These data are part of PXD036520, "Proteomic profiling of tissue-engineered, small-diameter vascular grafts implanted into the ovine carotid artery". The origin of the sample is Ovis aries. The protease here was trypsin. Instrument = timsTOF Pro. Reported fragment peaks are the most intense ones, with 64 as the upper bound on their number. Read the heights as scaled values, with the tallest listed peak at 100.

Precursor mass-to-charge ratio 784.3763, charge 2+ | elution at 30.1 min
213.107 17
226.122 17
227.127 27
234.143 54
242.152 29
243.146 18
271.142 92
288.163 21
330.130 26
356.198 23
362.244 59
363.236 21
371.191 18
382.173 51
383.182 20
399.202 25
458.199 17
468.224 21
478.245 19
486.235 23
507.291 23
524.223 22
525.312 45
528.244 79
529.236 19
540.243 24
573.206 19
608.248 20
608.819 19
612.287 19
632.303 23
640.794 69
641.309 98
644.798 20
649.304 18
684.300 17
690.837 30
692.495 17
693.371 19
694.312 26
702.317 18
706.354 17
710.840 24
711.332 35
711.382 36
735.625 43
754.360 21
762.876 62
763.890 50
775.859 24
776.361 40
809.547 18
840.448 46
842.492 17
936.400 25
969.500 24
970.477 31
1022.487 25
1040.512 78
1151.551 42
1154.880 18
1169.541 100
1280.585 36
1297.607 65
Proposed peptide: (carb)-NLQEAEEWYKSK
Conf.: 85%
Other contenders: anything else, 15%
Elemental formula: C69H102N18O24 | Error: +4.2 ppm | Matched intensity: 53% | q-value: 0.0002 | Observed mass: 1566.738 Da
Fragment matches:
  1169.541 y9
  271.142 b2
  528.244 b4
  1040.512 y8
  640.794 y10-NH3(2+)
  1297.607 y10
  362.244 y3
  234.143 y2
  382.173 b3-NH3
  525.312 y4
  1151.551 y9-H2O
  776.361 p-NH3(2+) iso1
  1280.585 y10-NH3
  711.382 y5
  711.332 b11(2+)
  242.152 internal LQ
  330.130 internal EAE
  1022.487 y8-H2O
  399.202 b3
  775.859 p-NH3(2+)
  507.291 y4-H2O
  693.371 y5-H2O
  478.245 internal WYK
  243.146 a2
  649.304 y10(2+)
  702.317 b11-H2O(2+)